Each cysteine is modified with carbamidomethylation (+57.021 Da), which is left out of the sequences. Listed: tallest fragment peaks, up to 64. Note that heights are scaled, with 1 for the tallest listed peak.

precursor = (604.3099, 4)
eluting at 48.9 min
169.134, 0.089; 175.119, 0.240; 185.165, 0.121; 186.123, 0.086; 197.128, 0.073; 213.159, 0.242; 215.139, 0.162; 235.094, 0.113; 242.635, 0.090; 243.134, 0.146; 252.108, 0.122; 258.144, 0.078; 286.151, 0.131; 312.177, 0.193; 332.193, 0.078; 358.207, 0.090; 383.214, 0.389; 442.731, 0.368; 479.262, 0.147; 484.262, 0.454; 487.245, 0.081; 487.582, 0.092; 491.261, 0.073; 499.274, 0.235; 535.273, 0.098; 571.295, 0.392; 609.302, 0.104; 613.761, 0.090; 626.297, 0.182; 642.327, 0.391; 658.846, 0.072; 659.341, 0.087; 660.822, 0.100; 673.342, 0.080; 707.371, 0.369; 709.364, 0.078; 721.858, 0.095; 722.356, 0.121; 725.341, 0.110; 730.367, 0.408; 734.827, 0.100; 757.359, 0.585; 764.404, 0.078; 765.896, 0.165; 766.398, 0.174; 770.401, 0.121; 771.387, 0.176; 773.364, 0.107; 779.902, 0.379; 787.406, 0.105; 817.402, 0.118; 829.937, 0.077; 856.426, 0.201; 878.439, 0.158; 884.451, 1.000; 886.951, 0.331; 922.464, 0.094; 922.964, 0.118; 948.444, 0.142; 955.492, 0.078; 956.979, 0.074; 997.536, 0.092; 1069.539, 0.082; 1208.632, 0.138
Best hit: LELREENPLNHNVVDASTAHR
Estimated probability: 99%
Could also be: none in contention
PTMs: none | Calculated mass: 2413.2098 Da | Precursor error: +0.3 ppm | Bond coverage: 15 of 20 | From protein: BCL-6 corepressor (BCOR, Q6W2J9) | Protein positions: 43-63
Identified fragments:
169.134, 0.089 ?; 175.119, 0.240 y1; 185.165, 0.121 ?; 186.123, 0.086 ?; 197.128, 0.073 ?; 213.159, 0.242 ?; 215.139, 0.162 a2; 235.094, 0.113 ?; 242.635, 0.090 y4^2; 243.134, 0.146 b2; 252.108, 0.122 internal NH; 258.144, 0.078 ?; 286.151, 0.131 y5^2; 312.177, 0.193 y2; 332.193, 0.078 ?; 358.207, 0.090 ?; 383.214, 0.389 y3; 442.731, 0.368 b7^2; 479.262, 0.147 ?; 484.262, 0.454 y4; 487.245, 0.081 b12^3; 487.582, 0.092 b12^3 M+1; 491.261, 0.073 ?; 499.274, 0.235 ?; 535.273, 0.098 y10^2; 571.295, 0.392 y5; 609.302, 0.104 ?; 613.761, 0.090 ?; 626.297, 0.182 ?; 642.327, 0.391 y6; 658.846, 0.072 ?; 659.341, 0.087 ?; 660.822, 0.100 y12^2; 673.342, 0.080 b11^2; 707.371, 0.369 ?; 709.364, 0.078 ?; 721.858, 0.095 b12-NH3^2; 722.356, 0.121 b12-NH3^2 M+1; 725.341, 0.110 ?; 730.367, 0.408 b12^2; 734.827, 0.100 ?; 757.359, 0.585 y7; 764.404, 0.078 ?; 765.896, 0.165 y14^2; 766.398, 0.174 y14^2 M+1; 770.401, 0.121 b6; 771.387, 0.176 b13-NH3^2; 773.364, 0.107 ?; 779.902, 0.379 b13^2; 787.406, 0.105 ?; 817.402, 0.118 ?; 829.937, 0.077 ?; 856.426, 0.201 y8; 878.439, 0.158 b15-NH3^2; 884.451, 1.000 b7; 886.951, 0.331 b15^2; 922.464, 0.094 b16^2; 922.964, 0.118 b16^2 M+1; 948.444, 0.142 ?; 955.492, 0.078 y9; 956.979, 0.074 b17-H2O^2; 997.536, 0.092 ?; 1069.539, 0.082 y10; 1208.632, 0.138 b10

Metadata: The sample is from Homo sapiens. Sample conditions: method: label-free. The peptides result from digestion with trypsin. Which fragmentation method? HCD.